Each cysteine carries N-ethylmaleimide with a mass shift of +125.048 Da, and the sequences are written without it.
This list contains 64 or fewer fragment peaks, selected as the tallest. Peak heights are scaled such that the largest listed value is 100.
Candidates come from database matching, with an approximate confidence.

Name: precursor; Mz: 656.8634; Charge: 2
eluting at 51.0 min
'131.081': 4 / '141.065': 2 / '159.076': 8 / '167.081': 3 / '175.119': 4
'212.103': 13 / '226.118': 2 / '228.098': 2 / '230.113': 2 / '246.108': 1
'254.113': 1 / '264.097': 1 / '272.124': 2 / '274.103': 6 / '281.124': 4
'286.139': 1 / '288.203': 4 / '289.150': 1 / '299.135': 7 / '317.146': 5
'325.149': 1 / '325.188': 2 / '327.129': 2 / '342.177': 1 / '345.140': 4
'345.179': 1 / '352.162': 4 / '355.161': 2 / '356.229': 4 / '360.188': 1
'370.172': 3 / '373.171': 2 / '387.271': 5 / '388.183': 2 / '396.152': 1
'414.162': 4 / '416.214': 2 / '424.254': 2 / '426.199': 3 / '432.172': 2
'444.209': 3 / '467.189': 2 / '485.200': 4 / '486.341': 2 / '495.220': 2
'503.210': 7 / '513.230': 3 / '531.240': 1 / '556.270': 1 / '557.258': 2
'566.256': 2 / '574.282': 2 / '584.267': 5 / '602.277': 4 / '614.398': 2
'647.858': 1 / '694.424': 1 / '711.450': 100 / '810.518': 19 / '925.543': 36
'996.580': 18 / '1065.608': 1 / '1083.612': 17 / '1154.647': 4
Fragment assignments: 175.119 = y1; 288.203 = y2; 387.271 = y3; 486.341 = y4; 614.398 = y5; 711.450 = y6; 356.229 = y6++; 810.518 = y7; 925.543 = y8; 996.580 = y9; 1083.612 = y10; 1154.647 = y11; 159.076 = b2; 230.113 = b3; 317.146 = b4; 388.183 = b5; 503.210 = b6; 602.277 = b7; 694.424 = y6-NH3; 1065.608 = y10-H2O; 141.065 = b2-H2O; 212.103 = b3-H2O; 299.135 = b4-H2O; 370.172 = b5-H2O; 485.200 = b6-H2O; 584.267 = b7-H2O; 131.081 = a2; 289.150 = a4; 360.188 = a5; 574.282 = a7; 647.858 = parent-H2O++; 226.118 = internal PQ; 228.098 = internal SAS-H2O; 246.108 = internal SAS; 274.103 = internal SAD; 286.139 = internal ADV; 325.188 = internal VPQ; 345.140 = internal ASAD; 373.171 = internal SADV; 424.254 = internal VPQV
Shortlist:
* ASASADVPQVVIR, probability 99%
Elemental formula: C56H97N17O19 | Bonds covered: 11 of 12 | Neutral mass: 1311.712 Da

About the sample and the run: Species in the dataset: Yarrowia lipolytica and Rhodotorula toruloides. The sample: strain: IFO0880; material: cells; method: label-free data-dependent acquisition, Orbitrap Fusion Lumos. Proteolysis was carried out with trypsin. The data were collected using HCD fragmentation.